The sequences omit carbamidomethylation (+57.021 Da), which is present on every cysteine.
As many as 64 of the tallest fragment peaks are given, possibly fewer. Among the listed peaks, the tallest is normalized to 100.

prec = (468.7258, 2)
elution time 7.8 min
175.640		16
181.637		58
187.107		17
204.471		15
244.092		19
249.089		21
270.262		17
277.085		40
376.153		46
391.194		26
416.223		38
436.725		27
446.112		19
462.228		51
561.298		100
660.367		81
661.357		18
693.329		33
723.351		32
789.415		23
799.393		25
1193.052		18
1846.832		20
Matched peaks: 391.194 [y3 +SER]; 462.228 [y4 +A]; 561.298 [y5 +V]; 660.367 [y6 +V]; 789.415 [y7 +E]; 277.085 [b2 +M[Oxidation]E]; 376.153 [b3 +V]; 249.089 [a2]; 436.725 [p-CH4SO²⁺]
Suggested sequence: M[Oxidation]EVVASER (very strong)
PTMs: oxidation on M1; Molecular formula: C37H65N11O15S; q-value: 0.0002; Protein match: Sphingolipid long chain base-responsive protein LSP1 (LSP1, Q12230); Location: 72-79; Species: Saccharomyces cerevisiae; Neutral mass: 935.437 Da; Specificity: one end was not made by the enzyme; Order not fixed by the main ion series: S6-R8

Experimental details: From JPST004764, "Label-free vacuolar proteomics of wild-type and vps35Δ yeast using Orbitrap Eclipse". Organism of origin: Saccharomyces cerevisiae. The study asks which proteins, especially retromer cargoes, accumulate in the vacuole when the retromer subunit Vps35 is missing. Vacuoles were isolated from wild-type and vps35 deletion budding yeast grown to stationary phase and compared by label-free proteomics. The sample: strain: BY4741; material: isolated vacuoles; genotype: wild type; time: stationary phase. Enzymatic digestion was performed using trypsin. Acquisition: HCD on Orbitrap Eclipse.